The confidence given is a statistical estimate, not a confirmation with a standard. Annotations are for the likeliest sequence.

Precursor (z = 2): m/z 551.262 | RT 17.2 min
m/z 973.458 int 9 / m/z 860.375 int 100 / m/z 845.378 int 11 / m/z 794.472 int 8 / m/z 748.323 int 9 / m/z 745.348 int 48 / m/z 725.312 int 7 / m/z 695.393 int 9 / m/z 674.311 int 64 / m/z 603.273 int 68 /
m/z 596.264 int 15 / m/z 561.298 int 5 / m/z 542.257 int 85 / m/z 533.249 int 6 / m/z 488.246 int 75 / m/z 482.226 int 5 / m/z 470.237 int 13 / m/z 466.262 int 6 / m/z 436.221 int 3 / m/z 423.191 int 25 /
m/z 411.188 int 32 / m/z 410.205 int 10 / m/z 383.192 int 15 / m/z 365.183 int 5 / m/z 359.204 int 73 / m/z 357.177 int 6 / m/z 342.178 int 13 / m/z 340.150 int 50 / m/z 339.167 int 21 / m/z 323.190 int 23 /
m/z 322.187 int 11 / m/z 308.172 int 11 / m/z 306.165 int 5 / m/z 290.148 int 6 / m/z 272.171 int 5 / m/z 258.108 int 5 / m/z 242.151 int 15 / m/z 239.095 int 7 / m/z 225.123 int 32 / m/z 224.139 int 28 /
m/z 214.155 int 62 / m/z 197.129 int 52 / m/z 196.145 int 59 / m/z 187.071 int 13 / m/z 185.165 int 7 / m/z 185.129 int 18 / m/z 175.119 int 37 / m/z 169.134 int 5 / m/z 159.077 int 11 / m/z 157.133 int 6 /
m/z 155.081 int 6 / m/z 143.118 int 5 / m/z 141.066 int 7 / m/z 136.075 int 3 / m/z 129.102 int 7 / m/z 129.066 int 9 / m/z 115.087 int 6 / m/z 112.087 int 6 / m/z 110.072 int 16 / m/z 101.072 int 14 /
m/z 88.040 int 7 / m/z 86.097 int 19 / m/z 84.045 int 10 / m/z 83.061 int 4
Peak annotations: 175.119 -> y1, 359.204 -> y3, 488.246 -> y4, 603.273 -> y5, 674.311 -> y6, 745.348 -> y7, 860.375 -> y8, 973.458 -> y9, 242.151 -> b2, 357.177 -> b3, 342.178 -> y3-NH3, 470.237 -> y4-H2O, 224.139 -> b2-H2O, 225.123 -> b2-NH3, 339.167 -> b3-H2O, 340.150 -> b3-NH3, 410.205 -> b4-H2O, 411.188 -> b4-NH3, 482.226 -> b5-NH3, 596.264 -> b6-H2O, 725.312 -> b7-H2O, 101.072 -> a1, 214.155 -> a2, 542.257 -> precursor-H2O^2+, 159.077 -> int(DA-CO), 187.071 -> int(DA), 258.108 -> int(DAA), 84.045 -> imm. E-H2O, 86.097 -> imm. L/I, 88.040 -> imm. D, 112.087 -> imm. R-NH3
First choice: QLDAADEPSR
Match confidence: 0.99
Competing matches: none in contention
Mods: none
Chemical formula: C44H72N14O19
Intensity explained: 72%
Bond coverage: 8 of 9
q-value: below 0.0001
Protein match: SnoaL-like domain-containing protein (FRAAL5602, Q0RE76)
Residues: 134-143
Species: Frankia alni
Observed mass: 1100.509 Da

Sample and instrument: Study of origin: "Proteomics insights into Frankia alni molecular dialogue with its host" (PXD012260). The sample was taken from Frankia alni ACN14a. Recorded for this sample: strain: ACN14a. The proteins were cleaved with trypsin. MS instrument: Q Exactive.